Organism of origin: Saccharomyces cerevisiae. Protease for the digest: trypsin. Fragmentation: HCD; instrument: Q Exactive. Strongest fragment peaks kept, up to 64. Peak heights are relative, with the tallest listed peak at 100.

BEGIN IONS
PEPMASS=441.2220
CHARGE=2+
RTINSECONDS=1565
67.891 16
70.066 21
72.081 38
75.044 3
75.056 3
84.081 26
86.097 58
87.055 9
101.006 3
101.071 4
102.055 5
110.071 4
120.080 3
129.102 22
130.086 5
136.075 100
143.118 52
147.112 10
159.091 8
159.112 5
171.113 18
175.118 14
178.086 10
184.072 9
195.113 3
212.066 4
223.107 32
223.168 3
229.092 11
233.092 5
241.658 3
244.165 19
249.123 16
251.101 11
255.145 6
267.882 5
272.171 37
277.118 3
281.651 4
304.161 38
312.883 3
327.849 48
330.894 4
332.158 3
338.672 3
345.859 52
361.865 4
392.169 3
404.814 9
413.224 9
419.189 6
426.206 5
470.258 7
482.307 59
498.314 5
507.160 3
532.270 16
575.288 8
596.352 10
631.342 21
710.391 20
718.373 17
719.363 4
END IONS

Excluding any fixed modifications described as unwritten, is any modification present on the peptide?
None to report.

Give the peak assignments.
y1+ (175.12), y2+ (304.16), y3+ (419.19), y4+ (532.27), y5+ (631.34), y6+ (718.37), b2+ (251.10), b2-H2O+ (233.09), b3-H2O+ (332.16), a2+ (223.11), immonium V (72.08), immonium L/I (86.10), immonium E (102.06), immonium Y (136.08)

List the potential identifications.
YSVIDER (99%)

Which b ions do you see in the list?
b2.

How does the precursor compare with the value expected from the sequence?
By calculation the m/z is 441.2218, which means an error of +0.5 ppm.

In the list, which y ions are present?
y1, y2, y3, y4, y5 and y6.